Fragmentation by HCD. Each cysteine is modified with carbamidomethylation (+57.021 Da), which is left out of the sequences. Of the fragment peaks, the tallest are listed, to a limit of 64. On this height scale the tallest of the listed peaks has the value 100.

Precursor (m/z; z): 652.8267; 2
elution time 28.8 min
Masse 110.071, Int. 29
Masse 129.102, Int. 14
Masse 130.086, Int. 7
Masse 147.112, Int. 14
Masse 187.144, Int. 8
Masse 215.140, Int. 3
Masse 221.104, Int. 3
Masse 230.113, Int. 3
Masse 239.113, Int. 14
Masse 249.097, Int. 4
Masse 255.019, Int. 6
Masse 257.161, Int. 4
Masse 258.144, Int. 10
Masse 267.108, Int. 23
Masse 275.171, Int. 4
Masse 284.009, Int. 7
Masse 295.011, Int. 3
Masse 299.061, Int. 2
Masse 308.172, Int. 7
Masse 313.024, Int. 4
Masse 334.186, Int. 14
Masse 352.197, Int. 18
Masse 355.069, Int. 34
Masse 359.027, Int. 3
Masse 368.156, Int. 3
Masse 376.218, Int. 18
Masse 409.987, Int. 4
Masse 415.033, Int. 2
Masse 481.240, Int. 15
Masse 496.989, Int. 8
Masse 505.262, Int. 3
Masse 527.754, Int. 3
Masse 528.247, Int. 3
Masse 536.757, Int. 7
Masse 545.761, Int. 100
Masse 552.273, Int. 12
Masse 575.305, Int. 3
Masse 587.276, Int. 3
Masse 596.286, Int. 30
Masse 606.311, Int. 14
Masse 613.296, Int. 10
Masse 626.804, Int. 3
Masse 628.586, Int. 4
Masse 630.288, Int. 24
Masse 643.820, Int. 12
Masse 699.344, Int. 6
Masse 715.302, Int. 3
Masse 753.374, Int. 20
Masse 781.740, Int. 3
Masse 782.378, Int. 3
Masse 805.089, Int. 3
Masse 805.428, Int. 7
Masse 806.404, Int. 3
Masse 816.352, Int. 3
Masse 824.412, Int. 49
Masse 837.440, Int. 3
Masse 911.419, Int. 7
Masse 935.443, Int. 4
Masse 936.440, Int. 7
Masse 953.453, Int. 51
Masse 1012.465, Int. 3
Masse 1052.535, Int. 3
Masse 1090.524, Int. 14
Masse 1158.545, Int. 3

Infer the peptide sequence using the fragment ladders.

Precursor (2+) at m/z 652.8267: neutral mass 1303.639 Da.

y ions: C-terminus first, starting mass water plus a proton (19.018):
y1 147.112: +128.094 = K
y2 275.171: +128.059 = Q
y3 376.218: +101.047 = T
y4 505.262: +129.044 = E
y5 606.311: +101.049 = T
y6 753.374: +147.063 = F
y7 824.412: +71.038 = A
y8 953.453: +129.041 = E
y9 1090.524: +137.071 = H
Beyond the last y ion, up to the whole peptide (MH+): 214.12 = possibly L/I + T (order not shown)

b series, read from the N-terminus, beginning at a proton (1.007):
b2 215.140: +214.133 = possibly L/I + T (order not shown)
b3 352.197: +137.057 = H
b4 481.240: +129.043 = E
b5 552.273: +71.033 = A
b6 699.344: +147.071 = F
b(n) 1158.545: +459.201 = a gap that this step does not resolve
Whole peptide (MH+, less water) minus the last b ion: 128.09 = K

Combined: [214.133]HEAFTETQK. These steps give only the mass of each gap.

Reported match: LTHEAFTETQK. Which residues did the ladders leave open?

Gap 214.133 -> LT (214.132)
Calculated mass 1303.641 Da; observed 1303.639 Da.

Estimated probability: 99%
Marked peaks: 110.071 (H immonium), 129.102 (y1-H2O), 130.086 (y1-NH3), 147.112 (y1), 187.144 (a2), 215.140 (b2), 221.104 (internal-TH-H2O), 230.113 (internal-TQ), 239.113 (internal-TH), 249.097 (internal-HE-H2O), 257.161 (y2-H2O), 258.144 (y2-NH3), 267.108 (internal-HE), 275.171 (y2), 334.186 (b3-H2O), 352.197 (b3), 368.156 (internal-THE), 376.218 (y3), 481.240 (b4), 505.262 (y4), 536.757 (y9-H2O²⁺), 545.761 (y9²⁺), 552.273 (b5), 587.276 (y10-H2O²⁺), 596.286 (y10²⁺), 606.311 (y5), 643.820 (precursor-H2O²⁺), 699.344 (b6), 753.374 (y6), 782.378 (b7-H2O), 806.404 (y7-H2O), 824.412 (y7), 911.419 (b8-H2O), 935.443 (y8-H2O), 936.440 (y8-NH3), 953.453 (y8), 1012.465 (b9-H2O), 1090.524 (y9), 1158.545 (b10)